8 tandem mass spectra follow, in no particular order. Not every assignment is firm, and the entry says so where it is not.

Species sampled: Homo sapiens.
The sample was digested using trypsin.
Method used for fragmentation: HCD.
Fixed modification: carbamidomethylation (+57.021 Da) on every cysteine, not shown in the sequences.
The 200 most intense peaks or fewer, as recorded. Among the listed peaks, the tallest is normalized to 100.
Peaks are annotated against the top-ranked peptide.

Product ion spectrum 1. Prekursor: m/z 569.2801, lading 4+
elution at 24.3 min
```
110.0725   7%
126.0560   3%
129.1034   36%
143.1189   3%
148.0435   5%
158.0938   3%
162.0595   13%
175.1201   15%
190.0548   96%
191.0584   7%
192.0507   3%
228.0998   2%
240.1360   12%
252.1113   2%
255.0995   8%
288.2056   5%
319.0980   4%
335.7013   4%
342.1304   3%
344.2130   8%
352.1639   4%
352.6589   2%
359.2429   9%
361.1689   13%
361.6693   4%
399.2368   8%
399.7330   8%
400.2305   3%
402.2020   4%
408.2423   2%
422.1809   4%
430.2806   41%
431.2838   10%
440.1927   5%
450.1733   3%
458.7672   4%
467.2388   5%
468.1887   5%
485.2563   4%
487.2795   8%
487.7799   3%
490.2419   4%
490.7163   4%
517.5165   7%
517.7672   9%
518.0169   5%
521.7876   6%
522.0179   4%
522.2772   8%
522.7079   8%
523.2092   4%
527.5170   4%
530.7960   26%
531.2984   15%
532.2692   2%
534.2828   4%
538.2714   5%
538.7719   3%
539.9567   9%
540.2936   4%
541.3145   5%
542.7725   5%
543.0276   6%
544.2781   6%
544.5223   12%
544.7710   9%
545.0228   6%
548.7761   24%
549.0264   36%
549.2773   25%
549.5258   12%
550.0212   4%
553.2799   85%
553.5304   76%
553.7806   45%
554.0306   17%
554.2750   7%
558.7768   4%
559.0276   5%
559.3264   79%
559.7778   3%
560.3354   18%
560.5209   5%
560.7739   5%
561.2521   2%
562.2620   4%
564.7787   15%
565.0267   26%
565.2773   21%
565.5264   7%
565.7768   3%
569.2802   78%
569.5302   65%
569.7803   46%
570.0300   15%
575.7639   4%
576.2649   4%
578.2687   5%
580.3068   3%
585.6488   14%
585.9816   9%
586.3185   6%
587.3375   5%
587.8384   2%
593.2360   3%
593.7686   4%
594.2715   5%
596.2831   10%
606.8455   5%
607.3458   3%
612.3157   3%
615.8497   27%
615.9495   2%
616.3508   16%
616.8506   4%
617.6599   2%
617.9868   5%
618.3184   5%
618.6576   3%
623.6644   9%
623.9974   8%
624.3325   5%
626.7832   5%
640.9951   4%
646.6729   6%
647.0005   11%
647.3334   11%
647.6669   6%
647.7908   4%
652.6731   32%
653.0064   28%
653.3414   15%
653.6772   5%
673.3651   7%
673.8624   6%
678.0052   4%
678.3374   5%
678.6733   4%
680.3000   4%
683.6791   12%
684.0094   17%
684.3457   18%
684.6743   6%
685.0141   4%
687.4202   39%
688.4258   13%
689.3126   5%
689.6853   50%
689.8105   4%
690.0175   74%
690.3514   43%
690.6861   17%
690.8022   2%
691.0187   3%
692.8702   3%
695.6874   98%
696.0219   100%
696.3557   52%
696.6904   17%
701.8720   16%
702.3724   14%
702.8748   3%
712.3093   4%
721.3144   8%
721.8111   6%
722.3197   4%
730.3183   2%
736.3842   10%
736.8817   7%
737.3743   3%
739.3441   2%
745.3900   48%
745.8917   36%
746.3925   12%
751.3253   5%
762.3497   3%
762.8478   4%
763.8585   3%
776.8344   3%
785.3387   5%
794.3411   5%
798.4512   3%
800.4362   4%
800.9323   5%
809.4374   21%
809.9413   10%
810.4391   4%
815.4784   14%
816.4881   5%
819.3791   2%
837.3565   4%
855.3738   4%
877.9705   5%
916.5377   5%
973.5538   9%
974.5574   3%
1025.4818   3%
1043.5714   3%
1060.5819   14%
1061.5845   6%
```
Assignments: y1 +R = 175.1201; y2 +L = 288.2056; y3 +A = 359.2429; y4 +A = 430.2806; y5 +E = 559.3264; y6 +K = 687.4202; y6^2 = 344.2130; y7 +Q = 815.4784; y7^2 = 408.2423; y8 +T = 916.5377; y8^2 = 458.7672; y9 +G = 973.5538; y9^2 = 487.2795; y10 +S = 1060.5819; y10^2 = 530.7960; y11^2 +L = 587.3375; y12^2 +G = 615.8497; y13^2 +D = 673.3651; y14^2 +G = 701.8720; y15^2 +S = 745.3900; y16^2 +K = 809.4374; y16^3 = 539.9567; y17^2 +H = 877.9705; y17^3 = 585.6488; y18^3 +N = 623.6644; y19^3 +S = 652.6731; y20^3 +E = 695.6874; y20^4 = 522.0179; b1 +(ac)-M(ox) = 190.0548; b2 +E = 319.0980; b6 = 785.3387; b9^2 +SGD = 522.7079; b14^2 = 730.3183; b15^2 +Q = 794.3411; y1-NH3 = 158.0938; y5-H2O = 541.3145; y6-NH3^2 = 335.7013; y7-NH3 = 798.4512; y7-H2O^2 = 399.2368; y7-NH3^2 = 399.7330; y10-H2O^2 = 521.7876; y10-NH3^2 = 522.2772; y12-H2O^2 = 606.8455; y14-H2O^2 = 692.8702; y15-H2O^2 = 736.3842; y16-H2O^2 = 800.4362; y16-NH3^2 = 800.9323; b2-CH4SO = 255.0995; b3-CH4SO = 342.1304; b5-CH4SO = 593.2360; b14-H2O^2 = 721.3144; a1 = 162.0595; prec-CH4SO^4 = 553.2799; prec-H2O^4 = 564.7787; prec-NH3^4 = 565.0267; prec^4 = 569.2802; internal-NH = 252.1113; internal-SNHK = 467.2388; internal-ESNH = 468.1887; imm H = 110.0725; b1 M+1 = 191.0584; y4 M+1 = 431.2838; y9^2 M+1 = 487.7799; b9^2 M+1 = 523.2092; y10^2 M+1 = 531.2984; y16^3 M+1 = 540.2936; prec-CH4SO^4 M+1 = 553.5304; prec-CH4SO^4 M+2 = 553.7806; prec-CH4SO^4 M+3 = 554.0306; prec-NH3^4 M+1 = 565.2773; prec-NH3^4 M+2 = 565.5264; prec-NH3^4 M+3 = 565.7768; prec^4 M+1 = 569.5302; prec^4 M+2 = 569.7803; prec^4 M+3 = 570.0300; y17^3 M+1 = 585.9816; y17^3 M+2 = 586.3185; y11^2 M+1 = 587.8384; y12-H2O^2 M+1 = 607.3458; y12^2 M+1 = 616.3508; y12^2 M+2 = 616.8506; y18^3 M+1 = 623.9974; y18^3 M+2 = 624.3325; y19^3 M+1 = 653.0064; y19^3 M+2 = 653.3414; y19^3 M+3 = 653.6772; y13^2 M+1 = 673.8624; y6 M+1 = 688.4258; y20^3 M+1 = 696.0219; y20^3 M+2 = 696.3557; y20^3 M+3 = 696.6904; y14^2 M+1 = 702.3724; y14^2 M+2 = 702.8748; b14-H2O^2 M+1 = 721.8111; y15-H2O^2 M+1 = 736.8817; y15^2 M+1 = 745.8917; y15^2 M+2 = 746.3925; y16^2 M+1 = 809.9413; y16^2 M+2 = 810.4391; y7 M+1 = 816.4881; y9 M+1 = 974.5574; y10 M+1 = 1061.5845
Leading candidate: (ac)-M(ox)ESNHKSGDGLSGTQKEAALR (0.99)
Mods: acetylation on the N-terminus and oxidation on M1 | Matched intensity: 69% | Protein: APOBEC1 complementation factor (A1CF, Q9NQ94) | Location: 1-21 | Taxon: Homo sapiens

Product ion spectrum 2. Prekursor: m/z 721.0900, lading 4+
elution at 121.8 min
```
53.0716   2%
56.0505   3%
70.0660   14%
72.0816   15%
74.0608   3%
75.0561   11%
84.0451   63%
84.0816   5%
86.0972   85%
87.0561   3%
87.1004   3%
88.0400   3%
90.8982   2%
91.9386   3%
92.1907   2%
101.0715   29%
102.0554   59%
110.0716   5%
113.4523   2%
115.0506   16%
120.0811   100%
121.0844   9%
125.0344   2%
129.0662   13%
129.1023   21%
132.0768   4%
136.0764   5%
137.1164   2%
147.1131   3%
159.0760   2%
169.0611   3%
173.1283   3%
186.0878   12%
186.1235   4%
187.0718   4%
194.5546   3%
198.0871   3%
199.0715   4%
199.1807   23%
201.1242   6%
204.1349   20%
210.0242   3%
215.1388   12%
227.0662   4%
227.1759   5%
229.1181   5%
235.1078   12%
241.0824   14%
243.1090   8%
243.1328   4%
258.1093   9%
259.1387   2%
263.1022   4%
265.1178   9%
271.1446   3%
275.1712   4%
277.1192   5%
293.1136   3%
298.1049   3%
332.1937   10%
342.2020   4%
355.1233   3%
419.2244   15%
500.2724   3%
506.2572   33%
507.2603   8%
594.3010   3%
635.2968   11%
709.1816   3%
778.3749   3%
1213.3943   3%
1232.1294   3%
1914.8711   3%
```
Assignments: y1 +K = 147.1131; y1^2 = 74.0608; y2 +G = 204.1349; y3 +A = 275.1712; y4 +G = 332.1937; y5 +S = 419.2244; y6 +S = 506.2572; y7 +E = 635.2968; b2 +LE = 243.1328; b4 +KE = 500.2724; y1-H2O = 129.1023; y2-H2O = 186.1235; a2 = 215.1388; internal-GG-CO = 87.0561; internal-GG = 115.0506; internal-GA = 129.0662; internal-EG-CO = 159.0760; internal-EG-H2O = 169.0611; internal-GQ = 186.0878; internal-EG = 187.0718; internal-LL-CO = 199.1807; internal-N(deam)L-CO = 201.1242; internal-LL = 227.1759; internal-N(deam)L = 229.1181; internal-DF-CO = 235.1078; internal-GGQ = 243.1090; internal-QE = 258.1093; internal-DF = 263.1022; internal-TY = 265.1178; internal-FE = 277.1192; internal-N(deam)LL = 342.2020; imm E-H2O = 84.0451; imm K-NH3 = 84.0816; imm L/I = 86.0972; imm D = 88.0400; imm Q = 101.0715; imm E = 102.0554; imm H = 110.0716; imm F = 120.0811; imm Y = 136.0764; imm L/I M+1 = 87.1004; imm F M+1 = 121.0844; y6 M+1 = 507.2603
Leading candidate: LEKEIETYHN(deam)LLEGGQEDFESSGAGK (0.50) or LEKEIETYHNLLEGGQ(deam)EDFESSGAGK (0.35)
Protein: Keratin, type I cytoskeletal 9 (KRT9, P35527) | Location: 447-472 | Taxon: Homo sapiens

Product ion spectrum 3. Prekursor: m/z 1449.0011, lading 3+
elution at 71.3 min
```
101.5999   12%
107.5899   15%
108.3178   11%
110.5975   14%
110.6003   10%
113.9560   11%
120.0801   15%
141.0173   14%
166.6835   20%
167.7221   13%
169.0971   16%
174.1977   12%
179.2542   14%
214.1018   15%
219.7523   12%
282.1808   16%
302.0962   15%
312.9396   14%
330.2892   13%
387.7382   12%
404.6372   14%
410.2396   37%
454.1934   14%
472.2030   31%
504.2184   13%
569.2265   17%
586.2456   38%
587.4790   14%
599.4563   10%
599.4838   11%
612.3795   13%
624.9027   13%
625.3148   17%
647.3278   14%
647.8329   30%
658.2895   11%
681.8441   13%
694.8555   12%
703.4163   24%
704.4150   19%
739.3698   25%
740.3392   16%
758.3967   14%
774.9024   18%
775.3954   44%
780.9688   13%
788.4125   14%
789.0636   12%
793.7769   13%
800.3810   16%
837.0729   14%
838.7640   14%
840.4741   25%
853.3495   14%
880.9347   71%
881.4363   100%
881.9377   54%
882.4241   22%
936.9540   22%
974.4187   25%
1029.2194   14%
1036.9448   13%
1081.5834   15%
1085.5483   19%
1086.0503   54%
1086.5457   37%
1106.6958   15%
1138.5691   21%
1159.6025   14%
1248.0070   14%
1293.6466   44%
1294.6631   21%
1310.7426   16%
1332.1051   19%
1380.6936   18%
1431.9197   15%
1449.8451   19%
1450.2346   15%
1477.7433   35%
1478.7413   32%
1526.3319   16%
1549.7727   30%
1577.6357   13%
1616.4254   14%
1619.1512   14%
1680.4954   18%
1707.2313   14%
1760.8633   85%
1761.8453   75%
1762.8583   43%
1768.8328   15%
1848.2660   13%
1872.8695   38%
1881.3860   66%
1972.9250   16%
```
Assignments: y6 = 703.4163; y7 +H = 840.4741; y12 = 1293.6466; y12^2 = 647.3278; y13 +S = 1380.6936; y14 +P = 1477.7433; y14^2 = 739.3698; y15^2 +A = 774.9024; y17 +PD = 1760.8633; y17^2 = 880.9347; y21^2 = 1085.5483; b5 = 472.2030; b6 +N = 586.2456; b9 +PQY = 974.4187; y13-H2O^2 = 681.8441; b5-H2O = 454.1934; b6-NH3 = 569.2265; internal-PAL = 282.1808; internal-N(deam)GE = 302.0962; internal-PALQ = 410.2396; imm F = 120.0801; y6 M+1 = 704.4150; y17^2 M+1 = 881.4363; y17^2 M+2 = 881.9377; y14 M+1 = 1478.7413
Leading candidate: AN(deam)GEVNPQYDSTFLFDNDFPALQPDAPSPGPSDHPLFQAK (0.90)
Mods: deamidation on N2 | Matched intensity: 38% | Protein: Galactose-1-phosphate uridylyltransferase (GALT, P07902) | Location: 81-120 | Taxon: Homo sapiens

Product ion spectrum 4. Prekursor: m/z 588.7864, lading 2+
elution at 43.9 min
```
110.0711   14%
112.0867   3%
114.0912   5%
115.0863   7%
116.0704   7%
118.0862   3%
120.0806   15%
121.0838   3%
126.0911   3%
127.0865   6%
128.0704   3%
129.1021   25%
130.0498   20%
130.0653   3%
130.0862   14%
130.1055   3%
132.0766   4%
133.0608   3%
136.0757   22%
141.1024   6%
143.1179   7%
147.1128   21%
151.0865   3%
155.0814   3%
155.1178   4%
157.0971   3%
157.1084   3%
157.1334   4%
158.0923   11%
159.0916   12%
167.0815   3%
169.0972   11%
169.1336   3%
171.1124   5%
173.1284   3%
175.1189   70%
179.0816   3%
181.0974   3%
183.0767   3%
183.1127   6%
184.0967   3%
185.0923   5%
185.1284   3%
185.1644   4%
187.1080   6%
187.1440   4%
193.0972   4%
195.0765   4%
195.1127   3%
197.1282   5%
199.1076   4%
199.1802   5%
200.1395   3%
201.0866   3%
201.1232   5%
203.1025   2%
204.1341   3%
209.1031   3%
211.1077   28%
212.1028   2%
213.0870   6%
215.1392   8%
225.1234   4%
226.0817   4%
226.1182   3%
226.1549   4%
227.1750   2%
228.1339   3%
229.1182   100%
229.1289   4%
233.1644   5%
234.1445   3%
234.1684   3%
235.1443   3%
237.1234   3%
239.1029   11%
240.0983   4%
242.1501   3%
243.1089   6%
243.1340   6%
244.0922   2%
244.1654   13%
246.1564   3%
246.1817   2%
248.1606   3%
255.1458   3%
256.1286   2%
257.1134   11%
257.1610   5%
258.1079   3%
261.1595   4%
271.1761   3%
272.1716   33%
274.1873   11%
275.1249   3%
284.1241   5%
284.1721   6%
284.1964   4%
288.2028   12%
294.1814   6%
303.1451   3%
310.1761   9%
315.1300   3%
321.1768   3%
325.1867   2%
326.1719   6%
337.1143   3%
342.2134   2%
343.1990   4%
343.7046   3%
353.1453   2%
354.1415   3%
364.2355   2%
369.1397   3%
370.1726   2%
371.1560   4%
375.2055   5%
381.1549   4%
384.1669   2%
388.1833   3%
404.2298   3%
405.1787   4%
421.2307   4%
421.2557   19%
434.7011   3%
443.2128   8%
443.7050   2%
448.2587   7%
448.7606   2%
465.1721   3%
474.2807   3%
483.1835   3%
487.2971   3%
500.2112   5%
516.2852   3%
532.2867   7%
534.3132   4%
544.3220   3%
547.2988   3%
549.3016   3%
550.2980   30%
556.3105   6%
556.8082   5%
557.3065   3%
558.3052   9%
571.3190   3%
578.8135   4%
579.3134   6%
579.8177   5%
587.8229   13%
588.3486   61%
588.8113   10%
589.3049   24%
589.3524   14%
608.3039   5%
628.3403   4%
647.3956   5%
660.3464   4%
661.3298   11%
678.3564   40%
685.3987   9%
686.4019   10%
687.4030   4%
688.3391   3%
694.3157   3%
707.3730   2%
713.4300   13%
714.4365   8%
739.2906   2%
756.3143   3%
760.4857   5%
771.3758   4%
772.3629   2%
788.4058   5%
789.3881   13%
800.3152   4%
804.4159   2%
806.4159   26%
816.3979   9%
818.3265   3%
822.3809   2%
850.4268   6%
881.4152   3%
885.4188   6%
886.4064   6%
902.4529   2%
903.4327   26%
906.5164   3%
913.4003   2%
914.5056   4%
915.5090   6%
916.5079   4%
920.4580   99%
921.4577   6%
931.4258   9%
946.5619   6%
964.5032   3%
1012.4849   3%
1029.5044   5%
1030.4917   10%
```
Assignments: y1 +R = 175.1189; y2 +V = 274.1873; y3 +F = 421.2557; y4 +E = 550.2980; y5 +Q = 678.3564; y6 +Q = 806.4159; y7 +N = 920.4580; b2 +(ac)-DV = 257.1134; b3 +N = 371.1560; b6 +QQE = 756.3143; y1-H2O = 157.1084; y1-NH3 = 158.0923; y2-NH3 = 257.1610; y3-NH3 = 404.2298; y4-H2O = 532.2867; y5-H2O = 660.3464; y5-NH3 = 661.3298; y6-H2O = 788.4058; y6-NH3 = 789.3881; y7-H2O = 902.4529; y7-NH3 = 903.4327; b2-H2O = 239.1029; b3-H2O = 353.1453; b6-NH3 = 739.2906; a1 = 130.0498; a2 = 229.1182; internal-QE-H2O = 240.0983; internal-NQ = 243.1089; internal-QE = 258.1079; internal-QEF = 405.1787; internal-NQQE = 500.2112; imm R-NH3 = 112.0867; imm F = 120.0806; imm F M+1 = 121.0838; y7 M+1 = 921.4577
Leading candidate: (ac)-DVNQQEFVR (0.99)
Mods: acetylation on the N-terminus | Matched intensity: 38% | Protein: Small ribosomal subunit protein eS19 (RPS19, P39019) | Location: 8-16 | Taxon: Homo sapiens

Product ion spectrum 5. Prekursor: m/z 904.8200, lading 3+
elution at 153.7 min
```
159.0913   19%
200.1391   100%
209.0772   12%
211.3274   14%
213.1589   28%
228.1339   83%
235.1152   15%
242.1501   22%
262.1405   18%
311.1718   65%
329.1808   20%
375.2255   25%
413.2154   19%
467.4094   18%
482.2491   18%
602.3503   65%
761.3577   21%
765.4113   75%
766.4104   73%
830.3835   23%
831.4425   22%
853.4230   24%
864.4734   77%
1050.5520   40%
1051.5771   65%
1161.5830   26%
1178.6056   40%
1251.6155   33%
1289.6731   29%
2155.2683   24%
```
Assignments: y2 +DK = 262.1405; y3 +L = 375.2255; y5 +NI = 602.3503; y6 +Y = 765.4113; y7 +V = 864.4734; y8 +W = 1050.5520; y9 +Q = 1178.6056; b2 +NI = 228.1339; b3 +T = 329.1808; b15^2 = 831.4425; y9-NH3 = 1161.5830; b3-H2O = 311.1718; a2 = 200.1391; internal-IQ = 242.1501; imm W = 159.0913; y6 M+1 = 766.4104
Leading candidate: NITLPHLESQSLSIQWVYNILDK via the M+1 peak (0.90)
Mods: none | Matched intensity: 69% | Protein: m7GpppX diphosphatase (DCPS, Q96C86) | Location: 160-182 | Taxon: Homo sapiens

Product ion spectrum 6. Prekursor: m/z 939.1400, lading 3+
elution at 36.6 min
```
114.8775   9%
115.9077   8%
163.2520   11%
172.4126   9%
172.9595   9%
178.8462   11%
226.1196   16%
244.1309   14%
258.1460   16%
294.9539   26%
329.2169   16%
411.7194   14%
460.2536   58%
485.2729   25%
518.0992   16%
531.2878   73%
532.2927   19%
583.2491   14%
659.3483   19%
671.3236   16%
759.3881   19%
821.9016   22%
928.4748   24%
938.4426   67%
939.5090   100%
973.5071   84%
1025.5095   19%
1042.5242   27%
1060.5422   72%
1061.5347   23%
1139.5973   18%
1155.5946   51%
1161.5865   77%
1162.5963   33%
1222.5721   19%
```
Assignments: y4 = 460.2536; y5 +A = 531.2878; y6 +Q = 659.3483; y10 = 973.5071; y11 +S = 1060.5422; y12 +T = 1161.5865; b3 +VSG = 244.1309; b5 +LQ = 485.2729; b10 = 928.4748; b11 +N = 1042.5242; b12 +I = 1155.5946; y2-NH3 = 258.1460; y16-H2O^2 = 821.9016; b3-H2O = 226.1196; y5 M+1 = 532.2927; y12 M+1 = 1162.5963
Leading candidate: VSGLQGSDALNIQQN(deam)QTSGGSLQAGQQK (0.20) or VSGLQGSDALNIQQNQTSGGSLQAGQQK via the M+1 peak (0.20) or VSGLQGSDALNIQ(deam)QNQTSGGSLQAGQQK (0.15) or VSGLQGSDALNIQQ(deam)NQTSGGSLQAGQQK (0.15) or another sequence or form (0.30)

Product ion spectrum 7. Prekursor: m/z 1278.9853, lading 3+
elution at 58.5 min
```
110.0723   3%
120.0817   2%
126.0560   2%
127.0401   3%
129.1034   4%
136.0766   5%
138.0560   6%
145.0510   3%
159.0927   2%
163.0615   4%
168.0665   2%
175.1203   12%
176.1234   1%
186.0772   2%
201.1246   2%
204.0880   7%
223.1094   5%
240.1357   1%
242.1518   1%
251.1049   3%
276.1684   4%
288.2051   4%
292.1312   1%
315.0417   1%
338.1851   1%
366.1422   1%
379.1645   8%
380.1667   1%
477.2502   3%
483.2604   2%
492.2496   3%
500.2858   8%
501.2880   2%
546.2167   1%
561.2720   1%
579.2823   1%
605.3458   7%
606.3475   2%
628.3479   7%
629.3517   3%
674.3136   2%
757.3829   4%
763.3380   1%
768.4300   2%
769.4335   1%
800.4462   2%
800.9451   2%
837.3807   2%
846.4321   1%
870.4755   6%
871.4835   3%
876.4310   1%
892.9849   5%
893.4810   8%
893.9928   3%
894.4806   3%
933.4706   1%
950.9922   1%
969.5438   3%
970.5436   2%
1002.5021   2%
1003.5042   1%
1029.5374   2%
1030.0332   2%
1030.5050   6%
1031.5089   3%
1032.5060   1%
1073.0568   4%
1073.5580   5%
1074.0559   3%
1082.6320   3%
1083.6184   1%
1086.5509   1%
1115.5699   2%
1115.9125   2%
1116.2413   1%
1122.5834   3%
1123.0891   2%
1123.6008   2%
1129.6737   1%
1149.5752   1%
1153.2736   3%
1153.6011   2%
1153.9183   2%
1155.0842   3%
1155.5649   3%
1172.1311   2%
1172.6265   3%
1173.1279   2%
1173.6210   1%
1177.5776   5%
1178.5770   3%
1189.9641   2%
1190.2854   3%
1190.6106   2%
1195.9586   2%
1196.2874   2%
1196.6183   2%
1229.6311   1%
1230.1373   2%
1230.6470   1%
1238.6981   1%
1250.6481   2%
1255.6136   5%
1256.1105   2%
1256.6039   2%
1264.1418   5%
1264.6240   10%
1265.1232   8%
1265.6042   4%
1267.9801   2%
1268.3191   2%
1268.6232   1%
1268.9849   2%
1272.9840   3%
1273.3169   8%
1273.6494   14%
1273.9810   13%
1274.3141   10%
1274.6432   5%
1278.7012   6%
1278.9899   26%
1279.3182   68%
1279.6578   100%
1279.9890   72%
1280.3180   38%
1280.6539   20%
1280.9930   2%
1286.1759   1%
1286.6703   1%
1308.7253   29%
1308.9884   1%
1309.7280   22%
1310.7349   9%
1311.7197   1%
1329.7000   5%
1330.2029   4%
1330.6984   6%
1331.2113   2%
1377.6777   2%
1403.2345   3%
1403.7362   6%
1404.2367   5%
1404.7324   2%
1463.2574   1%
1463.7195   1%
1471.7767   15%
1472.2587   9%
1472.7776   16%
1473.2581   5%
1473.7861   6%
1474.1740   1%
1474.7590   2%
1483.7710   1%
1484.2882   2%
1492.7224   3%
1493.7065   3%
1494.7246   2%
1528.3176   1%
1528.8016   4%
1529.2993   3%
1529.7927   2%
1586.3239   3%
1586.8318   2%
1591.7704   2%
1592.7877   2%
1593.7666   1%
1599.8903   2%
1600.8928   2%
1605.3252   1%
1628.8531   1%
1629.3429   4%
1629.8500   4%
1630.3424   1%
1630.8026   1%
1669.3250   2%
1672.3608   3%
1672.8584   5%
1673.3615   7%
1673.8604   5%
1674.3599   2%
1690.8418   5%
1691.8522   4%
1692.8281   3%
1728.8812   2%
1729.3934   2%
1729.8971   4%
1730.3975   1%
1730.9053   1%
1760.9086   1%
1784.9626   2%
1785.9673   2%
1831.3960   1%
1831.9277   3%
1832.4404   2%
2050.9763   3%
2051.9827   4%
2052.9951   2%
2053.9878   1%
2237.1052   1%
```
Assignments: y1 +R = 175.1203; y4 +PLD = 500.2858; y5 +Q = 628.3479; y6 +E = 757.3829; y7 +L = 870.4755; y8 +V = 969.5438; y9 +L = 1082.6320; y11 +PE = 1308.7253; y12 +Y = 1471.7767; y13 +K = 1599.8903; y13^2 = 800.4462; y15 +GQ = 1784.9626; y15^2 = 892.9849; y18^2 +GTD = 1029.5374; y19^2 +S = 1073.0568; y20^2 +V = 1122.5834; y21^2 +V = 1172.1311; y22^2 +D = 1229.6311; y23^2 +L = 1286.1759; y24^2 +S = 1329.7000; y25^2 +F = 1403.2345; y27^2 +LH = 1528.3176; y29^2 +SN = 1628.8531; y30^2 +S = 1672.3608; y31^2 +L = 1728.8812; b2 +SY = 251.1049; b3 +Q = 379.1645; b4 +L = 492.2496; b5 +S = 579.2823; b9 = 1030.5050; b10 +F = 1177.5776; b11 +S = 1264.6240; b12 +L = 1377.6777; b13 +D = 1492.7224; b14 +V = 1591.7704; b15 +V = 1690.8418; b19 = 2050.9763; y4-NH3 = 483.2604; y26-NH3^2 = 1463.2574; b5-H2O = 561.2720; b7-NH3 = 763.3380; b8-NH3 = 876.4310; b23-NH3^2 = 1255.6136; a2 = 223.1094; a9 = 1002.5021; a10 = 1149.5752; prec-H2O^3 = 1272.9840; prec-NH3^3 = 1273.3169; prec^3 = 1278.9899; internal-LS = 201.1246; internal-QL = 242.1518; internal-YQ = 292.1312; internal-GQKY = 477.2502; imm H = 110.0723; imm F = 120.0817; imm Y = 136.0766; y1 M+1 = 176.1234; b3 M+1 = 380.1667; y4 M+1 = 501.2880; y5 M+1 = 629.3517; y13^2 M+1 = 800.9451; y7 M+1 = 871.4835; y15^2 M+1 = 893.4810; y8 M+1 = 970.5436; a9 M+1 = 1003.5042; y18^2 M+1 = 1030.0332; b9 M+1 = 1031.5089; b9 M+2 = 1032.5060; y19^2 M+1 = 1073.5580; y19^2 M+2 = 1074.0559; y20^2 M+1 = 1123.0891; y21^2 M+1 = 1172.6265; y21^2 M+2 = 1173.1279; y21^2 M+3 = 1173.6210; b10 M+1 = 1178.5770; y22^2 M+1 = 1230.1373; y22^2 M+2 = 1230.6470; b23-NH3^2 M+1 = 1256.1105; b23-NH3^2 M+2 = 1256.6039; prec-NH3^3 M+1 = 1273.6494; prec-NH3^3 M+2 = 1273.9810; prec-NH3^3 M+3 = 1274.3141; prec^3 M+1 = 1279.3182; prec^3 M+2 = 1279.6578; prec^3 M+3 = 1279.9890; y23^2 M+1 = 1286.6703; y11 M+1 = 1309.7280; y11 M+2 = 1310.7349; y24^2 M+1 = 1330.2029; y24^2 M+2 = 1330.6984; y24^2 M+3 = 1331.2113; y25^2 M+1 = 1403.7362; y25^2 M+2 = 1404.2367; y25^2 M+3 = 1404.7324; y12 M+1 = 1472.7776; y12 M+2 = 1473.7861; y13 M+1 = 1600.8928; y29^2 M+1 = 1629.3429; y29^2 M+2 = 1629.8500; y29^2 M+3 = 1630.3424; y30^2 M+1 = 1672.8584; y30^2 M+2 = 1673.3615; y30^2 M+3 = 1673.8604; b15 M+1 = 1691.8522; y31^2 M+1 = 1729.3934; y31^2 M+2 = 1729.8971; y31^2 M+3 = 1730.3975; y15 M+1 = 1785.9673; b19 M+1 = 2051.9827; b19 M+2 = 2052.9951; b19 M+3 = 2053.9878
Leading candidate: SYQLSSNLHFSLDVVSGTDGQKYPELVLEQPLDR (0.99)
Mods: none | Matched intensity: 72% | Protein: Protocadherin gamma-A5 (PCDHGA5, Q9Y5G8) | Location: 169-202 | Taxon: Homo sapiens

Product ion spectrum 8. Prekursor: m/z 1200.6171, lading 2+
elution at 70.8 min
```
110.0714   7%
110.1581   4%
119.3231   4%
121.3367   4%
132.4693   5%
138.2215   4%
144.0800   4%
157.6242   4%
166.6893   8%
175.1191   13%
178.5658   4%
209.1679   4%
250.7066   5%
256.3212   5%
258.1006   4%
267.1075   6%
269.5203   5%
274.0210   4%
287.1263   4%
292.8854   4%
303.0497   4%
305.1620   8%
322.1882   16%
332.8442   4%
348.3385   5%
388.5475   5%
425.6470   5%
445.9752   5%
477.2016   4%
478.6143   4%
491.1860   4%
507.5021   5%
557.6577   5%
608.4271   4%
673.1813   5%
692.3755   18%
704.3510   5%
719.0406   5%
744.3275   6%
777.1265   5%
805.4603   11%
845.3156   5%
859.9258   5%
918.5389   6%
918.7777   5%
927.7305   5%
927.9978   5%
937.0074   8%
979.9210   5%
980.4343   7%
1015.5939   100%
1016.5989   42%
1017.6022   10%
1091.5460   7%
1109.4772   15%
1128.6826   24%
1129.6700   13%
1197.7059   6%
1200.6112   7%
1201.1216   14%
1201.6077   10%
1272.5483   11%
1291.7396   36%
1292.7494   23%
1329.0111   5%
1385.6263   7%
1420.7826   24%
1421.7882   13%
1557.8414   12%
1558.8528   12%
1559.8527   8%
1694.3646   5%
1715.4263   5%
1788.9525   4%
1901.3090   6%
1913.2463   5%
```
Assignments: y1 +R = 175.1191; y2 +F = 322.1882; y6 = 692.3755; y7 +L = 805.4603; y8 +I = 918.5389; y9 +P = 1015.5939; y10 +L = 1128.6826; y11 +Y = 1291.7396; y12 +E = 1420.7826; y13 +H = 1557.8414; y16^2 +SLN(deam) = 937.0074; b9 = 980.4343; b10 +E = 1109.4772; b11 +Y = 1272.5483; b12 +L = 1385.6263; y2-NH3 = 305.1620; y16-H2O^2 = 927.9978; prec^2 = 1200.6112; internal-HE = 267.1075; imm H = 110.0714; y9 M+1 = 1016.5989; y9 M+2 = 1017.6022; prec^2 M+1 = 1201.1216; y11 M+1 = 1292.7494; y12 M+1 = 1421.7882; y13 M+1 = 1558.8528; y13 M+2 = 1559.8527
Leading candidate: IANDNSLN(deam)HEYLPILGLAEFR (0.40) or IANDN(deam)SLNHEYLPILGLAEFR (0.30) or IAN(deam)DNSLNHEYLPILGLAEFR (0.25)
Protein: Aspartate aminotransferase, cytoplasmic (GOT1, P17174) | Location: 61-81 | Taxon: Homo sapiens